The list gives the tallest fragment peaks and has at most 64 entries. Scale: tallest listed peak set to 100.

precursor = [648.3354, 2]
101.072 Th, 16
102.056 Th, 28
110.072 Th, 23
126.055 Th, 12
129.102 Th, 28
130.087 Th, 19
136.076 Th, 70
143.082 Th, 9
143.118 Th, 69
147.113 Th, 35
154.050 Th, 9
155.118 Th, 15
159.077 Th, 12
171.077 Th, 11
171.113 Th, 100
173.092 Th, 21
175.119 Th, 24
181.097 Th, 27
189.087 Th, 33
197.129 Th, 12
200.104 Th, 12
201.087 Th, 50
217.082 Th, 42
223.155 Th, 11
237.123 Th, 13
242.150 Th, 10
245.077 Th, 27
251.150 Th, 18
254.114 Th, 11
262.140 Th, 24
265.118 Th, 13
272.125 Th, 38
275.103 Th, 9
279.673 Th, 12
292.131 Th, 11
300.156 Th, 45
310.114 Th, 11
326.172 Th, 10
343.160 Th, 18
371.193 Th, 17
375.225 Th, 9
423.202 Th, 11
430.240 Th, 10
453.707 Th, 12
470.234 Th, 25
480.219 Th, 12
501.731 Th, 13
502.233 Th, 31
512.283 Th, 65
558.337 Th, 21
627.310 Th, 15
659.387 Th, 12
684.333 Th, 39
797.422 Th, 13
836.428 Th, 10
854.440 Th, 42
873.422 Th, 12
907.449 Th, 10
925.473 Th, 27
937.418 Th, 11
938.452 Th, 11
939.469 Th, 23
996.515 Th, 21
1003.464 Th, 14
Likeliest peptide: VAEAAGLGDHIDK
Probability: 99%
PTMs: none | Formula: C55H90N16O20 | Precursor error: +3.5 ppm | Share of listed intensity explained: 59% | Bond coverage: 11 of 12 | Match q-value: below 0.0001 | Protein: Nascent polypeptide-associated complex subunit alpha (icd-2, Q86S66) | Residues: 39-51 | Order not fixed by the main ion series: V1-A2
Identified fragments: imm E at 102.056 | imm H at 110.072 | y1-H2O at 129.102 | y1-NH3 at 130.087 | internal-AA at 143.082 | a2 at 143.118 | y1 at 147.113 | b2 at 171.113 | internal-AE-CO at 173.092 | internal-AAG at 200.104 | internal-AE at 201.087 | internal-HI-CO at 223.155 | internal-AGL at 242.150 | internal-HI at 251.150 | internal-AEA-H2O at 254.114 | y2 at 262.140 | internal-AEA at 272.125 | b3 at 300.156 | internal-GDH at 310.114 | internal-AEAA at 343.160 | b4 at 371.193 | y3 at 375.225 | internal-LGDH at 423.202 | y4 at 512.283 | y5 at 627.310 | y6 at 684.333 | y7 at 797.422 | y8-H2O at 836.428 | y8 at 854.440 | y9 at 925.473 | y10 at 996.515

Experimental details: Species in the dataset: Caenorhabditis elegans and Homo sapiens. Proteolysis: trypsin. These are HCD spectra acquired on Q Exactive HF.